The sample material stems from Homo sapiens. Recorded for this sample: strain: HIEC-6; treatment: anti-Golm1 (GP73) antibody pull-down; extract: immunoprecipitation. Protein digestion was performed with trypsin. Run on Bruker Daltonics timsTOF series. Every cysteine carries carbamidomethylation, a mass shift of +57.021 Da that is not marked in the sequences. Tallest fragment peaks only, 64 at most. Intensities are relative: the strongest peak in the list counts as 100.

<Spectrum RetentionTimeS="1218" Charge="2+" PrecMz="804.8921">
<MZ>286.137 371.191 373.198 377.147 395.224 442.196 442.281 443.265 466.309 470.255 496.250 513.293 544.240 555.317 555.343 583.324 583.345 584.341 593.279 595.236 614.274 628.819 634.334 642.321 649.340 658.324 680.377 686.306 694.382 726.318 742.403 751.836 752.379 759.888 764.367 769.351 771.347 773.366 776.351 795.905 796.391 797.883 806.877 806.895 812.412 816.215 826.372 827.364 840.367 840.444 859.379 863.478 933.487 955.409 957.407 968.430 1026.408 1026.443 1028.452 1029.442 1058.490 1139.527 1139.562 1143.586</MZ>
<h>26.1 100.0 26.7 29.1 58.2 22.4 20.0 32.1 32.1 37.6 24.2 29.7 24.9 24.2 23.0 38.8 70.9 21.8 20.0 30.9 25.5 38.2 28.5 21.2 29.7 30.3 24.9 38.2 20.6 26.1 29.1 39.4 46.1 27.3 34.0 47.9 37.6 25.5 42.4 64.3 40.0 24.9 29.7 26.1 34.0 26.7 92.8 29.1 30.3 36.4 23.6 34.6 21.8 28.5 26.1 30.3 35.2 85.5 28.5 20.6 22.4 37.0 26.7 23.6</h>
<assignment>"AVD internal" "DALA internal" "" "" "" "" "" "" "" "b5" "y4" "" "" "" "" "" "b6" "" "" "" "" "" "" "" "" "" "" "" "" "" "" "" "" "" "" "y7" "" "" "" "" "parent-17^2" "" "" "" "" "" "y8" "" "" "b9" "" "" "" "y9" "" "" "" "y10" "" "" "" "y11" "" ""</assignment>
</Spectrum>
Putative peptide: LAVDALAEGGSEAYSR, 0.90
Monoisotopic mass: 1607.7791 Da
Backbone bonds with an ion: 6 of 15
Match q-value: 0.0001
Species: Homo sapiens